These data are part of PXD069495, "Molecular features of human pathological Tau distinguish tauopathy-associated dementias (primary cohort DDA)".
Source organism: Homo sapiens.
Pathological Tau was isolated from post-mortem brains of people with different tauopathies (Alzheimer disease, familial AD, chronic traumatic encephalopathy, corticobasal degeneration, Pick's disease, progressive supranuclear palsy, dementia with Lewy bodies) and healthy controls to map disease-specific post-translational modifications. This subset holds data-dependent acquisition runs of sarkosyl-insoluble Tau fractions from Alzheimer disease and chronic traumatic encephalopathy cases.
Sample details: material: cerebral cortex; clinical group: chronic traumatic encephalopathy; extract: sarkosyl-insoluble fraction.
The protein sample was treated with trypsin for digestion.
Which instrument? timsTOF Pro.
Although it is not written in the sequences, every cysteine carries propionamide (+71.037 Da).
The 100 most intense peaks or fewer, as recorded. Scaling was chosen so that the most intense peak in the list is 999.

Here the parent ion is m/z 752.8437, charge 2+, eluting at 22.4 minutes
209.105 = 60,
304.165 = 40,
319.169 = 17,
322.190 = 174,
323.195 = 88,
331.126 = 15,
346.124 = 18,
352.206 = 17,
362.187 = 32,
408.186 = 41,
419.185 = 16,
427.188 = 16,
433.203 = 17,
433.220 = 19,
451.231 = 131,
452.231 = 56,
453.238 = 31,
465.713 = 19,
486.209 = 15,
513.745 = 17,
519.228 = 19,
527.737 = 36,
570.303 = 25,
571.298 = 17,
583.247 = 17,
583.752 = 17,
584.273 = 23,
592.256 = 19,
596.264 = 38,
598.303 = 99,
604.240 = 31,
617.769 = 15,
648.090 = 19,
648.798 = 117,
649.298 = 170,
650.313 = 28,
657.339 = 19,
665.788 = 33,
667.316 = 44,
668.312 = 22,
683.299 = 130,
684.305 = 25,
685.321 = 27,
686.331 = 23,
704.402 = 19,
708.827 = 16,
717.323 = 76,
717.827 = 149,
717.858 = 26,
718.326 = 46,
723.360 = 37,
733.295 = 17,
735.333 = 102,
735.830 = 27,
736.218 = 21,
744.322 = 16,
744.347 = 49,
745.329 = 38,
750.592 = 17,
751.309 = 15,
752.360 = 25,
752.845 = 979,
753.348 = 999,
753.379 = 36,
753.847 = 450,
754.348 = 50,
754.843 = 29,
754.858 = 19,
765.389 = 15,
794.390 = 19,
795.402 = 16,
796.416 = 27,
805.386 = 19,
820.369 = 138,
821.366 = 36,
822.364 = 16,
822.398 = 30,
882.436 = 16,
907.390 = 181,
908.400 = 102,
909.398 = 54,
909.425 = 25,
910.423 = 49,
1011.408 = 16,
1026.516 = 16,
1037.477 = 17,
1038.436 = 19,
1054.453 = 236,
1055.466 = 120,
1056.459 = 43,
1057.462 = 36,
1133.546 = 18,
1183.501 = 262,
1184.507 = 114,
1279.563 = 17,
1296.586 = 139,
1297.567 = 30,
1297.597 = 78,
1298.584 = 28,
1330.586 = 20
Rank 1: AHLEFSHSYEER [secure]
Mods: none
Elemental formula: C66H93N19O22
Error: -0.9 ppm
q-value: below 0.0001
Measured neutral mass: 1503.673 Da
Identified fragments: precursor^2+ isotope 753.348; precursor^2+ 752.845; precursor^2+ 2nd isotope 753.847; y9 1183.501; y8 1054.453; y7 907.390; b3 322.190; y10^2+ isotope 649.298; y10 1296.586; y6 820.369; b4 451.231; y5 683.299; y8 isotope 1055.466; y10^2+ 648.798; y9 isotope 1184.507; y7 isotope 908.400; b5 598.303; b3 isotope 323.195; y10 isotope 1297.597; y11^2+ 717.323; b2 209.105; b4 isotope 452.231; y7 2nd isotope 909.398; precursor^2+ 3rd isotope 754.348; b6-H2O 667.316; y2 304.165; y4 596.264; y6 isotope 821.366; y8^2+ 527.737; b11^2+ 665.788; b4 2nd isotope 453.238; b7 822.398; b6 685.321; b8 909.425; a5 570.303; y5 isotope 684.305; b6 isotope 686.331; b11 1330.586; y9^2+ 592.256; a6 657.339; b4-H2O 433.220; y8-NH3^2+ 519.228; a7 794.390; y10-NH3 1279.563; y9-H2O^2+ 583.247; y3 433.203; y9-H2O^2+ isotope 583.752; precursor-NH3^2+ 744.322; y6 2nd isotope 822.364; y11-NH3^2+ 708.827